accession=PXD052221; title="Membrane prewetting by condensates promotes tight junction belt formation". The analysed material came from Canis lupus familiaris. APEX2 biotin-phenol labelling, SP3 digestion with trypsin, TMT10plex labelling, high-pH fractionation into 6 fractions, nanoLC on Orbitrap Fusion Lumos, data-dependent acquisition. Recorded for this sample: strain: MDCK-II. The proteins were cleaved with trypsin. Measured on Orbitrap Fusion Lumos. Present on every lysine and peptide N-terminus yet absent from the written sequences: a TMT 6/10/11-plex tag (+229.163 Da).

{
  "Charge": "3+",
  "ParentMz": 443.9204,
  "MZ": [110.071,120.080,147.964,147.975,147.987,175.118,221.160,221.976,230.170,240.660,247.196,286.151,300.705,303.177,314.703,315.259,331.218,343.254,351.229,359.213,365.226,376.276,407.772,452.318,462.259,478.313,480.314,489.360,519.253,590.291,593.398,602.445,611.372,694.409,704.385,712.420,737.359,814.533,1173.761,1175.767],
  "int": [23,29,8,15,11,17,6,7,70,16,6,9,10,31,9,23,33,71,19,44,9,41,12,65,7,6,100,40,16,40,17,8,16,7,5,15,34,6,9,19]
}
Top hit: LHLFASEQR
Probability: 99%
Modifications: only the fixed ones | Calculated monoisotopic mass: 1328.7404 Da | Error: -0.8 ppm | Matched intensity: 60% | Bonds covered: 7 of 8 | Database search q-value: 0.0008 | Protein match: DnaJ heat shock protein family (Hsp40) member C13 (DNAJC13, A0A8C0Z3Q4) | Taxon: Canis lupus
Labelled peaks: 110.071 imm. H | 120.080 imm. F | 175.118 y1 | 230.170 tag ion | 240.660 b2²⁺ | 286.151 y2-NH3 | 303.177 y2 | 315.259 a1 | 343.254 b1 | 452.318 a2 | 480.314 b2 | 519.253 y4 | 590.291 y5 | 593.398 b3 | 737.359 y6